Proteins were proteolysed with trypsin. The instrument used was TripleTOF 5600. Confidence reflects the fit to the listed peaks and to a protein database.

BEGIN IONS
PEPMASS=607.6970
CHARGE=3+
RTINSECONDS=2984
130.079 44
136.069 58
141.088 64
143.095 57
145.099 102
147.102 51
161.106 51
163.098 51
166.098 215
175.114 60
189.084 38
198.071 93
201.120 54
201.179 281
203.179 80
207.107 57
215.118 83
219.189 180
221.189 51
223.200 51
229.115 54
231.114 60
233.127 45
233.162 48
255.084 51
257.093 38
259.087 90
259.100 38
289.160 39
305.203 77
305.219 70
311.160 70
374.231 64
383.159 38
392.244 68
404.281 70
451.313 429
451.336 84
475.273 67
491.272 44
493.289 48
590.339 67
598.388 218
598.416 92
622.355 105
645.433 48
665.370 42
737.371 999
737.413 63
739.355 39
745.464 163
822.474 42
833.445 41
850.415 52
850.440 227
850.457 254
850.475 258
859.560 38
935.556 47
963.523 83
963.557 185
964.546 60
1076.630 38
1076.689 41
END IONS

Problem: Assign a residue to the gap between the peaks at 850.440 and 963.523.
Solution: Peak-to-peak difference 113.083; matches leucine or isoleucine (L/I), residue mass 113.084.

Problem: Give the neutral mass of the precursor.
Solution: M = (m/z − 1.00728) × 3 = 1820.069 Da.

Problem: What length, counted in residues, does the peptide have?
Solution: Number of residues: 10.

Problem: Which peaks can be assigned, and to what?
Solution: 392.244 = b_1, 451.313 = y_1, 475.273 = b_2-H2O, 493.289 = b_2, 598.388 = y_2, 737.371 = b_4, 745.464 = y_3, 850.440 = b_5, 963.523 = b_6, 1076.630 = b_7

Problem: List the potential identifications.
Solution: [iTRAQ8plex]-STEDLLLFFK[iTRAQ8plex] [0.99]

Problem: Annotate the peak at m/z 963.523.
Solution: That's b_6 at m/z 963.523, in other words the first 6 residues (STEDLL), charge 1+.

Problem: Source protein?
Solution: Glycerol-3-phosphate acyltransferase RAM2 (Ahy_B09g098433, A0A444XR76), residues 681 to 690 (shared; other genes: 2).